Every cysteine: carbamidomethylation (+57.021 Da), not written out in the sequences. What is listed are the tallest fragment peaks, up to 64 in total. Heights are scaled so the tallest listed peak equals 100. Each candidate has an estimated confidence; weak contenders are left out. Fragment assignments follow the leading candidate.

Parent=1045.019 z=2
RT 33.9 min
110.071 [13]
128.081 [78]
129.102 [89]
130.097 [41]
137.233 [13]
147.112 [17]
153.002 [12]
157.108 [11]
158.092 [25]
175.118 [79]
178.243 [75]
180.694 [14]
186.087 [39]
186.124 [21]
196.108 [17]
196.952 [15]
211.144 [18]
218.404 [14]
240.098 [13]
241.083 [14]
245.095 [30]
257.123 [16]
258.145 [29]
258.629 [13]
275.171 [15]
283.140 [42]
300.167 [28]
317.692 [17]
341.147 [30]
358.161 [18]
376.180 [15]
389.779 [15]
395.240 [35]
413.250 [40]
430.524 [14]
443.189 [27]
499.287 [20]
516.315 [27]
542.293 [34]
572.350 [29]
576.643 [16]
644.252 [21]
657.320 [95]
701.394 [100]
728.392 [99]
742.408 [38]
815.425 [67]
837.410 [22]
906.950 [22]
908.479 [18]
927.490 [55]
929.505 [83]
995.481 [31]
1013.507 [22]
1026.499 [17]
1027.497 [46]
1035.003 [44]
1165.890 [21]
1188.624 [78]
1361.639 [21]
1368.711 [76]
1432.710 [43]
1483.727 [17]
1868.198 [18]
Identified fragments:
- 129.102: y1-H2O
- 147.112: y1
- 258.145: y2-NH3
- 275.171: y2
- 283.140: b3-NH3
- 300.167: b3
- 341.147: int. PDQ
- 358.161: int. LED
- 395.240: b4-H2O
- 413.250: b4
- 499.287: y4-NH3
- 516.315: y4
- 542.293: b5
- 657.320: b6
- 728.392: y6
- 815.425: y7
- 837.410: b8-CH4SO
- 1188.624: y10
- 1361.639: b12
- 1368.711: y12-CH4SO
- 1432.710: y12
Leading candidate: NGKLEDPM(+15.99)PYLSPDQLQK, 0.99
Modifications: oxidation on M8
Explained intensity: 42%
Cleavages seen: 10 of 17
Protein match: Uncharacterized protein (CUB97_09340, A0A2M8MB08)
Protein positions: 196-213
Taxon: Prevotella intermedia
Residues whose order the peaks leave open: N1-K3, P7-M8, P9-L11, P13-D14, Q15-L16

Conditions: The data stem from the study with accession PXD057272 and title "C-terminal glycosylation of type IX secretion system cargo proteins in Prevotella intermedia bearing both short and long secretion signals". The material is from Prevotella intermedia ATCC 25611 = DSM 20706. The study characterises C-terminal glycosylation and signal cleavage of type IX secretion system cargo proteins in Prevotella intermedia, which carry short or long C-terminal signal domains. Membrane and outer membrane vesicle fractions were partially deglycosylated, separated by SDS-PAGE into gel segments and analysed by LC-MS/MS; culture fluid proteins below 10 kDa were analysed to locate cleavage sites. Anaerobic culture 24 h; membrane, vesicle and culture fluid fractions; partial TFMS deglycosylation; SDS-PAGE into 12 gel segments, in-gel trypsin digestion; nanoLC-MS/MS on Orbitrap Fusion Lumos with FAIMS (-25/-45 V), HCD and targeted CID. The proteins underwent trypsin digestion. Data were collected on Orbitrap Fusion Lumos.